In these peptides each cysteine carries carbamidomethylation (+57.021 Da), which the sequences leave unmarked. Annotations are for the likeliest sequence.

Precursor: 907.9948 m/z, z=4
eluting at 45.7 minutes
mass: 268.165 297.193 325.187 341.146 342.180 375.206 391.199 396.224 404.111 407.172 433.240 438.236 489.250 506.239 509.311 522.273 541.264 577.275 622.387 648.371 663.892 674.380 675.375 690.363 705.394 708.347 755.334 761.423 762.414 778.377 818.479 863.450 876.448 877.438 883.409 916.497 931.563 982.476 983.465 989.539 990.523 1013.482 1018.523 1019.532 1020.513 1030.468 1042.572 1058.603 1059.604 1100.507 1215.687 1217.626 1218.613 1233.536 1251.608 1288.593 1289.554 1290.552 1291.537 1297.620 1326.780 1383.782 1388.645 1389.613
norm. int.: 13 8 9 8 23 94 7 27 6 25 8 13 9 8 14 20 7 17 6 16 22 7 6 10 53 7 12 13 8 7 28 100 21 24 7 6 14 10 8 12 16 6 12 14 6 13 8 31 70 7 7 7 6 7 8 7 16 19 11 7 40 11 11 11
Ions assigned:
int LPG 268.17
int PGLQ 396.22
b3+ 407.17
y3+ 438.24
b4+ 506.24
int PGLQL 509.31
b5+ 577.28
y5+ 648.37
y12++ 663.89
b6+ 690.36
y6+ 705.39
y7+ 818.48
y8+ 931.56
y12+ 1326.78
Matches:
1. GWYVAIVSTTVETDKPEAELLPGLQLLGPIYQK (fairly confident, 90%)
Elemental formula: C169H266N38O50
Monoisotopic mass: 3627.9440 Da
Precursor mass error: +1.7 ppm
Bonds covered: 10 of 32
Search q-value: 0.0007
Residues whose order the peaks leave open: G1-Y3, V7-L21, P22-Q25, P29-I30, Y31-K33

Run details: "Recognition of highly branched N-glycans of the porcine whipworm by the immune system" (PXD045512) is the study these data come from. Sampled organism(s): Trichuris suis. For digestion, trypsin was used. Instrument = Q Exactive.